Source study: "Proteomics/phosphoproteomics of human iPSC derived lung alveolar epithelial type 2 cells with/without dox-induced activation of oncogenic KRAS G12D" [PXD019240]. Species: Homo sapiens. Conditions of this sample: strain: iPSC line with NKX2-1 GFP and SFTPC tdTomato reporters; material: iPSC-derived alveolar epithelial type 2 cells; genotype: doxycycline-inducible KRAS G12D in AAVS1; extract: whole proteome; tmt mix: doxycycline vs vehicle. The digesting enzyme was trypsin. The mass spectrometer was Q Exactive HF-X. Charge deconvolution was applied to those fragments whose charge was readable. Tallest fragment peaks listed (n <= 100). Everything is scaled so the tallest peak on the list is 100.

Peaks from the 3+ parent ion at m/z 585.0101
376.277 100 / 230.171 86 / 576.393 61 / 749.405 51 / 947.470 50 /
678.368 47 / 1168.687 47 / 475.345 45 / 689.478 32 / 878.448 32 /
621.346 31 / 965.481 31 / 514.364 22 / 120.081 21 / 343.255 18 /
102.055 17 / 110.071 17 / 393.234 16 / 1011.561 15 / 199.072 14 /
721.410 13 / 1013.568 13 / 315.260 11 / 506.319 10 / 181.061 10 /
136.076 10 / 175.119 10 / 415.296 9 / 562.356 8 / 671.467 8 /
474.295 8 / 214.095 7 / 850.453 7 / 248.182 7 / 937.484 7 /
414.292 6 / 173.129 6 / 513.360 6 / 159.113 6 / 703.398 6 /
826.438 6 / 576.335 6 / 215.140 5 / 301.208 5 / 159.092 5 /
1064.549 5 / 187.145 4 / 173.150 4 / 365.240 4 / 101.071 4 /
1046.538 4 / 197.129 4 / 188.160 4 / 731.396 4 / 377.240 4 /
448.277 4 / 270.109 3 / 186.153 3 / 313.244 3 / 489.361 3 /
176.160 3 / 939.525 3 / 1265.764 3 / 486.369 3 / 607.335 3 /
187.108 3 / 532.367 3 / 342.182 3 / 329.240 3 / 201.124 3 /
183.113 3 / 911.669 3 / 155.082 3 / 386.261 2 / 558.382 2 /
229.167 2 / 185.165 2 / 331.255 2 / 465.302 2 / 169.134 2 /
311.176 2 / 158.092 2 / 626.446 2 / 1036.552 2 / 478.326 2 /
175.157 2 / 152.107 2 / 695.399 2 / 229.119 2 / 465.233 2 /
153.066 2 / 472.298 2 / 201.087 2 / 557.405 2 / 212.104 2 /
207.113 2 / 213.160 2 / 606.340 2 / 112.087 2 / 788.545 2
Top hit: [TMT6plex]-YLDGAESVLTVK[TMT6plex]
Estimated probability: 0.99
Formula: C74[13C]8H135N15[15N]2O24
Calculated mass: 1752.0075 Da
Error: +0.6 ppm
Explained intensity: 66%
Backbone bonds with an ion: 11 of 11
Protein: Adhesion G protein-coupled receptor F5 (ADGRF5, Q8IZF2)
Precursor neutral mass: 1752.008 Da
Labelled peaks: y1 376.28, tag ion 230.17, y3 576.39, b5 749.41, b7-H2O 947.47, b4 678.37, y2 475.35, y4 689.48, b6 878.45, b3 621.35, b7 965.48, imm(E) 102.06, b1 393.23, a5 721.41, b2 506.32, imm(Y) 136.08, y4-H2O 671.47, a6 850.45, a7 937.48, internal TV-CO 173.13, internal SV-CO 159.11, internal LT 215.14, b8 1064.55, internal LT-CO 187.15, a1 365.24, b8-H2O 1046.54, internal LT-H2O 197.13, b5-H2O 731.40, internal SV 187.11, internal TV 201.12, internal TV-H2O 183.11, y5-NH3²⁺ 386.26, y3-H2O 558.38, internal VL-CO 185.17, a8 1036.55, a2 478.33, internal LD 229.12, internal AE 201.09, internal VL 213.16, y5 788.55